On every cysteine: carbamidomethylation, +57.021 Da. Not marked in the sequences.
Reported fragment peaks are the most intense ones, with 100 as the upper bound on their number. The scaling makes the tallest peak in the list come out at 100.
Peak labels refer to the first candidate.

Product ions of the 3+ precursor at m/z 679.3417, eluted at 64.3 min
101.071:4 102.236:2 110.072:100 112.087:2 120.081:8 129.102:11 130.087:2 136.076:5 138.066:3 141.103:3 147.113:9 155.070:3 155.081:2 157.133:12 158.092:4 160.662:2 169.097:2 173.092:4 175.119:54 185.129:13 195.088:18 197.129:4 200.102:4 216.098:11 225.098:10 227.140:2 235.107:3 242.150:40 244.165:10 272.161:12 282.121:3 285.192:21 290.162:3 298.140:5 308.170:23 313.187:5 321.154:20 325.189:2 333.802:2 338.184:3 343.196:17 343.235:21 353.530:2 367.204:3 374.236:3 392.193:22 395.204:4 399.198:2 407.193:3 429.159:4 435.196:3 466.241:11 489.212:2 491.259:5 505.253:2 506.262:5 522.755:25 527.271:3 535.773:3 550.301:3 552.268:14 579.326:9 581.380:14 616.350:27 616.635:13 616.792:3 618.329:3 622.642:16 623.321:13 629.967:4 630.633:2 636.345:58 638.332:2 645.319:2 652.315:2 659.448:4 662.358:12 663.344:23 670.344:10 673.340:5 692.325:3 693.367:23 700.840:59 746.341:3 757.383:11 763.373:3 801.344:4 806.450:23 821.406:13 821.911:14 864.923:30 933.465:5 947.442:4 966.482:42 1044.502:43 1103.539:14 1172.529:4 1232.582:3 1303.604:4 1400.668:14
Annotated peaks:
| m/z | ion |
|---|---|
| 101.07 | immonium Q |
| 110.07 | immonium H |
| 112.09 | immonium R-NH3 |
| 136.08 | immonium Y |
| 141.10 | int(PA-CO) |
| 157.13 | int(AL-CO) |
| 158.09 | y1-NH3 |
| 169.10 | int(PA) |
| 175.12 | y1 |
| 185.13 | int(AL) |
| 195.09 | int(GH) |
| 216.10 | int(SGA) |
| 225.10 | int(HS) |
| 242.15 | int(GAL) |
| 282.12 | int(GHS) |
| 290.16 | y4²⁺ |
| 298.14 | int(PAE) |
| 308.17 | b3 |
| 367.20 | b8²⁺ |
| 395.20 | b4 |
| 435.20 | int(PAEH) |
| 466.24 | y3 |
| 505.25 | b6-H2O |
| 535.77 | b11²⁺ |
| 552.27 | y8²⁺ |
| 579.33 | y4 |
| 616.79 | y9²⁺ |
| 618.33 | b7-H2O |
| 622.64 | y16³⁺ |
| 636.35 | b7 |
| 652.32 | y10²⁺ |
| 673.34 | precursor-H2O³⁺ |
| 692.33 | y11-NH3²⁺ |
| 693.37 | y5 |
| 700.84 | y11²⁺ |
| 757.38 | y12²⁺ |
| 806.45 | y6 |
| 821.41 | y14²⁺ |
| 821.91 | y14²⁺ 13C |
| 864.92 | y15²⁺ |
| 933.47 | b10 |
| 966.48 | y7 |
| 1103.54 | y8 |
| 1232.58 | y9 |
| 1303.60 | y10 |
| 1400.67 | y11 |
Potential peptides:
- LGHSGALPAEHCINIYQR - 99%
Theoretical neutral mass: 2035.0058 Da
Precursor error: -1.2 ppm
Share of listed intensity explained: 61%
Bond coverage: 14 of 17
Protein: Transketolase-like protein 1 (TKTL1, P51854)
Protein positions: 158-175
Species: Homo sapiens
Neutral mass: 2035.003 Da
Order taken from the database: L1-G2, G5-A6, Y16-Q17

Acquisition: Source organism: Homo sapiens. The sample: material: ejaculated spermatozoa. Proteins were subjected to digestion with trypsin. Fragmentation mode: HCD.